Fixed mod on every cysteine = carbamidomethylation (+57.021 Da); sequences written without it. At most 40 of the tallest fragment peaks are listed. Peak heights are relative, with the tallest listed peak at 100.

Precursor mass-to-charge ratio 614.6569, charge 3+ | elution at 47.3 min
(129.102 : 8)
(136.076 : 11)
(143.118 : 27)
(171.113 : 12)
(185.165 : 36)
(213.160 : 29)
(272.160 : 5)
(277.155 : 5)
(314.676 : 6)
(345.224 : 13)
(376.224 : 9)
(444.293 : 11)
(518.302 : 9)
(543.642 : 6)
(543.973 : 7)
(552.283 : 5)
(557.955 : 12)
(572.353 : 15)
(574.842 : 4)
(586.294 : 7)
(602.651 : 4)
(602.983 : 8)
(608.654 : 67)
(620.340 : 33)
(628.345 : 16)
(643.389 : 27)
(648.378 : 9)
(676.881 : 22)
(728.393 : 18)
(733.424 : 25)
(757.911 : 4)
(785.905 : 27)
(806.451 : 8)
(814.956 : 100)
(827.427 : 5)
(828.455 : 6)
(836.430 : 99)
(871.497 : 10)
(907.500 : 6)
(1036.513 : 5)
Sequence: GLTDCFLKTYAQVGLR, 99%
Modified residues: only the fixed ones | Chemical formula: C82H132N22O24S | Explained intensity: 53%
Peak annotations: 136.076 imm. Y, 143.118 a2, 171.113 b2, 272.160 b3, 345.224 y3, 444.293 y4, 518.302 y9^2, 557.955 y14^3, 572.353 y5, 574.842 y10^2, 608.654 precursor-H2O^3, 643.389 y6, 648.378 y11^2, 728.393 y12^2, 785.905 y13^2, 806.451 y7, 827.427 y14-H2O^2, 836.430 y14^2, 907.500 y8, 1036.513 b9

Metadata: Experimental condition: run type: standard. Fragmented by HCD. Origin: chemical peptide synthesis.